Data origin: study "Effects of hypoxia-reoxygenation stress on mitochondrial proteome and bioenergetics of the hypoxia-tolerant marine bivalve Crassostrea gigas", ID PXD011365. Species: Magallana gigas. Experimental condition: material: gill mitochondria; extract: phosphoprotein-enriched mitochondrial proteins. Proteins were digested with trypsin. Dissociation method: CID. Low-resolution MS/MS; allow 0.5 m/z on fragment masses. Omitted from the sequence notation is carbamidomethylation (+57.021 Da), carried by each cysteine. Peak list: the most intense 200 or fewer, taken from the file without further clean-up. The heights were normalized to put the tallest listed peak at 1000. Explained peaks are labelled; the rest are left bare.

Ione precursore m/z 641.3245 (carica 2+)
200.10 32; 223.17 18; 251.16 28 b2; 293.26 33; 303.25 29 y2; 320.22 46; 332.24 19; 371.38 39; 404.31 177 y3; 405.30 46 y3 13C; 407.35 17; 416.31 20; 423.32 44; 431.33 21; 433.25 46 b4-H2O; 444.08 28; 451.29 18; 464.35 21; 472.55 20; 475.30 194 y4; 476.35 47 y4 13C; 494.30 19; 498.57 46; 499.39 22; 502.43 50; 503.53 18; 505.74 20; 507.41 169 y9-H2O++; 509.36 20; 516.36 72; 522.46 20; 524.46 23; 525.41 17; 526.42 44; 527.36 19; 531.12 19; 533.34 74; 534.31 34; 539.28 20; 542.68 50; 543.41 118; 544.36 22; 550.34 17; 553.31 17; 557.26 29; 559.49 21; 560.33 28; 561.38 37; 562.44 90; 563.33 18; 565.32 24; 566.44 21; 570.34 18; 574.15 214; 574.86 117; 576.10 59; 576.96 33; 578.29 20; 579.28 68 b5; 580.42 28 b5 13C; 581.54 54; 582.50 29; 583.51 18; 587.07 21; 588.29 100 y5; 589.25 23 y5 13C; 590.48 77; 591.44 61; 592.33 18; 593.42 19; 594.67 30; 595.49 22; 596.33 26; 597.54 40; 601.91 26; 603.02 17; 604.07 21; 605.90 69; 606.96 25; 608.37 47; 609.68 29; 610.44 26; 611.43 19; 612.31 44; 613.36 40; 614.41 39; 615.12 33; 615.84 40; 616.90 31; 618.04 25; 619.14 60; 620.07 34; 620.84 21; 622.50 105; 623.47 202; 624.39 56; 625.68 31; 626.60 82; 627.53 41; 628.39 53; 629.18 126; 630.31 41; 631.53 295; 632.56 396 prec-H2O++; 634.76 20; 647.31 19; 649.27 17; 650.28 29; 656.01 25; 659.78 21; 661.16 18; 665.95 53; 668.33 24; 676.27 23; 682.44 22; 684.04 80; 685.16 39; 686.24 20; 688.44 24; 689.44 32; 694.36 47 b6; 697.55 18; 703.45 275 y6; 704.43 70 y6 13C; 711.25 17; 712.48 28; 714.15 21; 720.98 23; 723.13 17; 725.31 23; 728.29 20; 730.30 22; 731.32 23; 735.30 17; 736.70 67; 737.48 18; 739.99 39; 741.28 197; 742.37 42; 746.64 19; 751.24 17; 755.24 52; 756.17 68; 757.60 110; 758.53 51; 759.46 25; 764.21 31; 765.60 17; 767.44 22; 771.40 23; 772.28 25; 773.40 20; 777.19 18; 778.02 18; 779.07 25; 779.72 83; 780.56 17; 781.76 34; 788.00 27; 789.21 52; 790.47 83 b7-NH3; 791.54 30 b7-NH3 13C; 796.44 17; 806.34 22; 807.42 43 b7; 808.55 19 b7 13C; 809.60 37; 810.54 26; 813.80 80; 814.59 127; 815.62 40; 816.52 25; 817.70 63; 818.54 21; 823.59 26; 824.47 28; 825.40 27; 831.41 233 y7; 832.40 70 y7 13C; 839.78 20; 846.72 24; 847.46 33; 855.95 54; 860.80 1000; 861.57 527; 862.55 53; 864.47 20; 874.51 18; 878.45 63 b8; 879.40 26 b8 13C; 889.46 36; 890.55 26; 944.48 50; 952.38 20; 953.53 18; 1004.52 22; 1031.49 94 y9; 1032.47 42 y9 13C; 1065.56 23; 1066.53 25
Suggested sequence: YSSLQDLATQR
Chance of being right: 99%
Modifications: none
Molecular formula: C54H88N16O20
Explained intensity: 23%